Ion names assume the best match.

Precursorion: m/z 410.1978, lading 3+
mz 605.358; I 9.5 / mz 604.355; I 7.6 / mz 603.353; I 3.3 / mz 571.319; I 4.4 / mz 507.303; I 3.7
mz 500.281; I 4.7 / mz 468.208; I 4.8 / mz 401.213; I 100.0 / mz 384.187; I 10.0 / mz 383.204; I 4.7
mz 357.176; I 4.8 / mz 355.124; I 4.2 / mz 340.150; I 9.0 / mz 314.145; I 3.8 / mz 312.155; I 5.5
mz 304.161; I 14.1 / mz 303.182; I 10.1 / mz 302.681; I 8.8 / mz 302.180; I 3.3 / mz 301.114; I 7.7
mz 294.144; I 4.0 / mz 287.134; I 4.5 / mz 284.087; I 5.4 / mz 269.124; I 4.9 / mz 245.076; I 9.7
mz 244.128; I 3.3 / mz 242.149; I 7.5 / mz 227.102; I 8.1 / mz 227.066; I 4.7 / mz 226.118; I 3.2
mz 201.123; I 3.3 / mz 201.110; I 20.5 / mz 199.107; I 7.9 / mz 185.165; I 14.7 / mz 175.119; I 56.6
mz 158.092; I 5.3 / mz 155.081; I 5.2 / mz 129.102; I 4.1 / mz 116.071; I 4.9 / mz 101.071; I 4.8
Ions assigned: {"y1": 175.119, "y2": 304.161, "y3": 401.213, "y3²⁺": 201.110, "y4": 500.281, "y5": 571.319, "b2": 245.076, "y1-NH3": 158.092, "y2-NH3": 287.134, "y3-H2O": 383.204, "y3-NH3": 384.187, "b2-H2O": 227.066, "b3-H2O": 340.150, "b4-H2O": 468.208, "internal PE-CO": 199.107, "internal PE": 227.102, "internal LQ": 242.149, "internal QGD": 301.114, "internal DLQ": 357.176, "Imm-Q": 101.071}
Leading candidate: EDLQGDAVPER
Conf.: confident
PTMs: none; Chemical formula: C50H81N15O21; Calculated monoisotopic mass: 1227.5731 Da; Mass error: -1.3 ppm; Explained intensity: 72%; Bond coverage: 6 of 10; Order not fixed by the main ion series: E1-D2, L3-D6

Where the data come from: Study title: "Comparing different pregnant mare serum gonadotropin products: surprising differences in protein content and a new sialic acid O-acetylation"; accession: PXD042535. Sample origin: Equus caballus. The study compares the protein composition and the site-specific N-glycosylation of four commercial pregnant mare serum gonadotropin (equine chorionic gonadotropin) products by proteomics. Each product is one run, analysed for protein identification and glycopeptides. Experimental condition: material: pregnant mare serum gonadotropin product; product: company D. The peptides come from proteins digested with trypsin. MS instrument: Q Exactive.